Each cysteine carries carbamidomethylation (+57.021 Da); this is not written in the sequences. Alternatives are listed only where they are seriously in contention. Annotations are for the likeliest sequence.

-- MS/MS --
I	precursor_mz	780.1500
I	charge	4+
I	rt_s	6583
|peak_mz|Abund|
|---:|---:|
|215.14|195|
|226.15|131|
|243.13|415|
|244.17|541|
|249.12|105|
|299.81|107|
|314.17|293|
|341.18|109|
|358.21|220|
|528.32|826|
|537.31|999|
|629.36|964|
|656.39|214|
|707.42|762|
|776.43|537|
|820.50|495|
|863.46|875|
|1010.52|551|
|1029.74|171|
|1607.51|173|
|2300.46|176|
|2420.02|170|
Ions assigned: a2 = 215.14, y2-H2O = 226.15, b2 = 243.13, y2 = 244.17, FT internal = 249.12, b3 = 314.17, y3-NH3 = 341.18, y3 = 358.21, y5 = 528.32, y6 = 629.36, b6 = 656.39, y7 = 776.43, y8 = 863.46, y9 = 1010.52
Matches:
- LEALKTPGTWNHITDQIGMFSFTGLNPK isolated at M+1 | 0.35
- LEALKTPGTWN(deam)HITDQIGMFSFTGLNPK | 0.30
- LEALKTPGTWNHITDQ(deam)IGMFSFTGLNPK | 0.25
From protein: Aspartate aminotransferase, cytoplasmic (GOT1, P17174)

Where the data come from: Biological source: Homo sapiens. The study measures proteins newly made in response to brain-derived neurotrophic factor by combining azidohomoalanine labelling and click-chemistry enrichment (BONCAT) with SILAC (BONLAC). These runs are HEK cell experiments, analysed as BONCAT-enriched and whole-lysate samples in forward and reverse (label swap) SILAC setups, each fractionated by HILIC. Sample conditions: material: cultured cells; fraction: HILIC fraction 11. For digestion, trypsin was used. Fragmentation used: HCD.